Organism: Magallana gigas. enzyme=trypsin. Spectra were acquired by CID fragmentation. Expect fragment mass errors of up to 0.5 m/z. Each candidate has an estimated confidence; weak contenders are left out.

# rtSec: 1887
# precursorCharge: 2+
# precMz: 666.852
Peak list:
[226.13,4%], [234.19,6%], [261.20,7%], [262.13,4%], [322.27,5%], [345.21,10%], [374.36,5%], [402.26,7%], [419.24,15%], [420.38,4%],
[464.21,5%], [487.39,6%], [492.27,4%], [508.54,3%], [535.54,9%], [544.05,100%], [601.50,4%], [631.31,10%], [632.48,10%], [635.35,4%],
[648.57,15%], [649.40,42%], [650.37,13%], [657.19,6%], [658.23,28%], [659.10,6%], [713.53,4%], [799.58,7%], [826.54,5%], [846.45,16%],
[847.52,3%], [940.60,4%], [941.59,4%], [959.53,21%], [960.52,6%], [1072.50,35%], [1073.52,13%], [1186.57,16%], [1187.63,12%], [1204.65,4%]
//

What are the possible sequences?
MDASERGVLLNK [confident]

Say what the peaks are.
y2+ 261.20; y6++ 322.27; y3+ 374.36; y4+ 487.39; y9++ 508.54; y10++ 544.05; y11++ 601.50; parent-H2O++ 658.23; y7+ 799.58; b8+ 846.45; b8+ M+1 847.52; b9-H2O+ 941.59; b9+ 959.53; b9+ M+1 960.52; b10+ 1072.50; b10+ M+1 1073.52; b11+ 1186.57; b11+ M+1 1187.63

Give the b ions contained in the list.
b8, b9, b10 and b11.

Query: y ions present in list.
y2, y3, y4, y6, y7, y9, y10 and y11.